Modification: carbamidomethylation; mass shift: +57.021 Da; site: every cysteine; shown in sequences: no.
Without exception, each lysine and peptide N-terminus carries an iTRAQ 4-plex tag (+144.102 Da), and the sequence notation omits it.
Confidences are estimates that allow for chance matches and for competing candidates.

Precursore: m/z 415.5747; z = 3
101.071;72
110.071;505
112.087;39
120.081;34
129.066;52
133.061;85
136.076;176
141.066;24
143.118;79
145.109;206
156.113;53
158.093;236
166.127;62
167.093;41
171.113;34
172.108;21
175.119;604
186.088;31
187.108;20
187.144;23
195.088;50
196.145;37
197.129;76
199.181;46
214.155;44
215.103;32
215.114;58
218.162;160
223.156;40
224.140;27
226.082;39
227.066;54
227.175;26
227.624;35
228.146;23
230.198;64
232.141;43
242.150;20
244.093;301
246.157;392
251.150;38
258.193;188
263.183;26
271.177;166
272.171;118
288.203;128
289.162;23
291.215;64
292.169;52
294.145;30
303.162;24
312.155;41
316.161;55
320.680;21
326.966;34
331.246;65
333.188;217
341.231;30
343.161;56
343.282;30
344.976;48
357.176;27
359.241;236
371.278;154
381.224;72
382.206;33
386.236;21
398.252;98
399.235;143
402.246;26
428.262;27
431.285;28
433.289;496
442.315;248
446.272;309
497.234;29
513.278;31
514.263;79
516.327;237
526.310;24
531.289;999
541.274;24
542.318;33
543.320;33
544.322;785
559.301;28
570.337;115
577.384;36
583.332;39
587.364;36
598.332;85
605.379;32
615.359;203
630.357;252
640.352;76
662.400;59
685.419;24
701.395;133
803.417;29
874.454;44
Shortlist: {"LIAYGHLTGR": "very likely, 90%"}
Modifications: only the fixed ones
Chemical formula: C54[13C]3H93N16[15N]O14
Monoisotopic mass: 1243.7159 Da
Error: -10.9 ppm
Explained intensity: 33%
Backbone bonds with an ion: 9 of 9
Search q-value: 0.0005
Source protein: Brefeldin A-inhibited guanine nucleotide-exchange protein 1 (Arfgef1, G3X9K3)
Taxon: Mus musculus
Observed mass: 1243.702 Da
Explained peaks: 175.119 = y1, 232.141 = y2, 333.188 = y3, 446.272 = y4, 583.332 = y5, 292.169 = y5 2+, 640.352 = y6, 320.680 = y6 2+, 803.417 = y7, 874.454 = y8, 258.193 = b1, 371.278 = b2, 442.315 = b3, 605.379 = b4, 662.400 = b5, 158.093 = y1-NH3, 215.114 = y2-NH3, 316.161 = y3-NH3, 428.262 = y4-H2O, 587.364 = b4-H2O, 230.198 = a1, 343.282 = a2, 577.384 = a4, 110.071 = imm H, 112.087 = imm R-NH3, 136.076 = imm Y, 145.109 = tag ion
Probable co-eluting peptide: TIGQAVDQIR (3+), giving 288.203 = y2, 359.241 = b2, 531.289 = y4, 544.322 = b4, 615.359 = b5, 630.357 = y5, 701.395 = y6

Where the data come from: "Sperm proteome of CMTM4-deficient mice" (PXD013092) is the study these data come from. The sample was obtained from Mus musculus. Digestion enzyme: trypsin. The instrument in this experiment was Q Exactive.